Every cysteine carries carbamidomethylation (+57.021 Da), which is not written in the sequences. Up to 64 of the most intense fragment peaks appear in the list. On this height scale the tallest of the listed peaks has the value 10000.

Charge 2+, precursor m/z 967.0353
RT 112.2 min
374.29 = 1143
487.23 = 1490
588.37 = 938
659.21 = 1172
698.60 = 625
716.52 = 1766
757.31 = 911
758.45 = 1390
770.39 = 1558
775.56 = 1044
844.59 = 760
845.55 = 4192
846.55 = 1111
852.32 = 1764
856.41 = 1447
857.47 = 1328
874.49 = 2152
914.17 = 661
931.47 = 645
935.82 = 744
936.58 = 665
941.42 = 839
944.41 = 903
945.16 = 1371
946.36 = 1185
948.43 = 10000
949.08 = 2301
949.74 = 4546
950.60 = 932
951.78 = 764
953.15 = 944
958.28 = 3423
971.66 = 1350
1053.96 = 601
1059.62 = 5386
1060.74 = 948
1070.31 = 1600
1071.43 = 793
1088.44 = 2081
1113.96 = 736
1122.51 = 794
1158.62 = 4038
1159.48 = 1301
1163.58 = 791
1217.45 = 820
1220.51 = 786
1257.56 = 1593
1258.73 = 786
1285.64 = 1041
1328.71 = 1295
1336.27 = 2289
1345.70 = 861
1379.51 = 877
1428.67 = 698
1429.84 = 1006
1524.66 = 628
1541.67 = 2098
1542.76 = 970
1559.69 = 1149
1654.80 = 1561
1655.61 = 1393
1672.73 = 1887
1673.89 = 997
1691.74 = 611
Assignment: QISEFAVVTLEQTLINK
Estimated confidence: 99%
Modifications: none
Formula: C87H145N21O28
Monoisotopic mass: 1932.0568 Da
Protein match: ARF guanine-nucleotide exchange factor 2 (GEA2, P39993)
Location: 1304-1320
Measured neutral mass: 1932.056 Da
Peak labels: 374.29 y3, 487.23 y4, 588.37 y5, 659.21 b6-NH3, 716.52 y6, 757.31 b7-H2O, 758.45 b7-NH3, 775.56 b7, 845.55 y7, 846.55 y7 isotope, 856.41 b8-H2O, 874.49 b8, 941.42 y8-NH3, 1059.62 y9, 1060.74 y9 isotope, 1088.44 b10, 1158.62 y10, 1159.48 y10 isotope, 1217.45 b11, 1257.56 y11, 1258.73 y11 isotope, 1328.71 y12, 1345.70 b12, 1428.67 b13-H2O, 1541.67 b14-H2O, 1559.69 b14, 1654.80 b15-H2O, 1655.61 b15-H2O isotope, 1672.73 b15, 1673.89 b15 isotope, 1691.74 y15

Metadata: The biological material was derived from Saccharomyces cerevisiae. Sample conditions: material: daughter cells; treatment: alpha-factor synchronization; time: one cell cycle after G1 release; fraction: fraction 4. The peptides come from proteins digested with trypsin. The instrument in this experiment was LTQ Orbitrap. Fragment m/z values are accurate only to about 0.5.